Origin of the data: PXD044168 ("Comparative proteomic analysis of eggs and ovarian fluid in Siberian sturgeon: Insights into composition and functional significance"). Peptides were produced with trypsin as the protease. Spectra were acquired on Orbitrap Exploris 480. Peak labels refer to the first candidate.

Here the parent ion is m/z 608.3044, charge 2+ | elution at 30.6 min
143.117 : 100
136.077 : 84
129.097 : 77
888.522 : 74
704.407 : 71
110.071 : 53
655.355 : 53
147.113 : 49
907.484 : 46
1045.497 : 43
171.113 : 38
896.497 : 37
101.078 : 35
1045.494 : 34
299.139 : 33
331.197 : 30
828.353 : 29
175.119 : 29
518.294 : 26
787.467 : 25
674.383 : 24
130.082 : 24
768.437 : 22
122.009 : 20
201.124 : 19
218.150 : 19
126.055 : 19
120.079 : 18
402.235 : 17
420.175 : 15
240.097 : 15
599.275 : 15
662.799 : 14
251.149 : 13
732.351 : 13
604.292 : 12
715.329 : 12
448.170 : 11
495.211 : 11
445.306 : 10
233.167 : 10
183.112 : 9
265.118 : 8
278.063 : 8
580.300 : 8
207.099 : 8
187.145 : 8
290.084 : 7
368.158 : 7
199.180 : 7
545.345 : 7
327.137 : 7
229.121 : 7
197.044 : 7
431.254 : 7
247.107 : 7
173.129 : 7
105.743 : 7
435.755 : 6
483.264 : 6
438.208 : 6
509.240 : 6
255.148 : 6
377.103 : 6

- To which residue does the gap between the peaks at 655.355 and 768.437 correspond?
  Spacing 113.082 -> leucine or isoleucine (L/I), residue mass 113.084.

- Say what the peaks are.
  Imm-H 110.071
a2 143.117
y1 147.113
b2 171.113
y2-NH3 201.124
y2 218.150
int. C(mmts)GA 278.063
a5 420.175
int. HSNV 438.208
b5 448.170
y5 518.294
y6 655.355
y7 768.437
y9 896.497
y10 1045.494

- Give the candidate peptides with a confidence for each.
  GLC(mmts)GAIHSNVAK
Reliability: 99%

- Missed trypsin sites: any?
  Zero missed sites.

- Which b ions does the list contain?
  b2 and b5.

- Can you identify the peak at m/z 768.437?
  At m/z 768.437: y7, corresponding to the last 7 residues (IHSNVAK), charge 1+.